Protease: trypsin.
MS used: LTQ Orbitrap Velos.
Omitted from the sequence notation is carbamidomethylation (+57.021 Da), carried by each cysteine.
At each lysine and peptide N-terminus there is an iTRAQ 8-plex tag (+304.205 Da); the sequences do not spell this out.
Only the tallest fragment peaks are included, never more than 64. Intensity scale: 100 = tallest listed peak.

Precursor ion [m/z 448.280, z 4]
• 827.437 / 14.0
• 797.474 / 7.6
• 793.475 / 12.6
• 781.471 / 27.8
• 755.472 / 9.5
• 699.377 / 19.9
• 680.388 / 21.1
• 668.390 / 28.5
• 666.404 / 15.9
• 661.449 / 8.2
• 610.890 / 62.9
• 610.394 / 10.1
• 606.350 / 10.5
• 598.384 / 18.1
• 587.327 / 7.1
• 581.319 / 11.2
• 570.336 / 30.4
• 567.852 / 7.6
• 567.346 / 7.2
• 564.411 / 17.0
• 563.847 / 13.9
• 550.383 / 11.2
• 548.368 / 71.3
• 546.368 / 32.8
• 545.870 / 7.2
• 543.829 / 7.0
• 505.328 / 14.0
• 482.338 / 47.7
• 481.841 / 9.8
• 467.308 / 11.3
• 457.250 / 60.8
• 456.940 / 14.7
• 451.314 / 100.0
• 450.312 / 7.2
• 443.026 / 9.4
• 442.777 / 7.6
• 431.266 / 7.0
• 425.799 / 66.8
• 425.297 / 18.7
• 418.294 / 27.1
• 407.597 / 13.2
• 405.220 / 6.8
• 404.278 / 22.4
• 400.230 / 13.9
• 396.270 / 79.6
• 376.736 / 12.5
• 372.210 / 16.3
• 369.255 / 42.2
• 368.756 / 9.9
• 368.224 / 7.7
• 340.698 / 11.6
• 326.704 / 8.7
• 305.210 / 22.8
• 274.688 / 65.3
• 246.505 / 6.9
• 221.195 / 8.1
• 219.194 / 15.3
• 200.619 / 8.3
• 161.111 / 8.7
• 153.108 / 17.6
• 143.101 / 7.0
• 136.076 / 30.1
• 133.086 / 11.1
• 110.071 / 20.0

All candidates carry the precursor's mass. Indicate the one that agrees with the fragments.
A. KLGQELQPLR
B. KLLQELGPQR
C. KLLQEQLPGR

Candidate B: KLLQELGPQR. The b and y ion matches total 2 for A, 11 for B and 8 for C.

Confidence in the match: confident, 99%
Interpreted peaks: 400.230: y3, 200.619: y3++, 457.250: y4, 570.336: y5, 699.377: y6, 827.437: y7, 369.255: b1++, 425.799: b2++, 482.338: b3++, 546.368: b4++, 610.890: b5++, 405.220: y7-H2O++, 305.210: tag ion